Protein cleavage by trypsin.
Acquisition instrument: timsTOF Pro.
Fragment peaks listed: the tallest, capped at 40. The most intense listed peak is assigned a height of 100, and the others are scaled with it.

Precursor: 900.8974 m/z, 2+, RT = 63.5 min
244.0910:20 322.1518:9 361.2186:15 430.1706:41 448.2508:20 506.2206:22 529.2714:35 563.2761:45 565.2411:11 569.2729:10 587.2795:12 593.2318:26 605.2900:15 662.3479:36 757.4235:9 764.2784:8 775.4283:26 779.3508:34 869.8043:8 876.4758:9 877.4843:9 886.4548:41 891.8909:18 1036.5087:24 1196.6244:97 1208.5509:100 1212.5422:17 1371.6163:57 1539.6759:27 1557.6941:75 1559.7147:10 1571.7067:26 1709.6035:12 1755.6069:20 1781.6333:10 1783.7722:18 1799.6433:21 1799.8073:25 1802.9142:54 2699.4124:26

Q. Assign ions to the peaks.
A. y3 +SVR 361.2186, y4 +S 448.2508, y5 +D 563.2761, y6 +V 662.3479, y7 +L 775.4283, y8 +T 876.4758, y9 +C[Carbamidomethyl] 1036.5087, y11 +GD 1208.5509, y12 +Y 1371.6163, y13 +W 1557.6941, y13++ 779.3508, b2 +DQ 244.0910, b3 +W 430.1706, b4 +Y 593.2318, y7-H2O 757.4235, y13-H2O 1539.6759, a4 565.2411, parent-H2O++ 891.8909, y8 isotope 877.4843

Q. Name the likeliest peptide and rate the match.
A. DQWYGDC[Carbamidomethyl]TLVDSSVR
Certainty: 0.99

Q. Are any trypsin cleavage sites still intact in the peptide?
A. None present.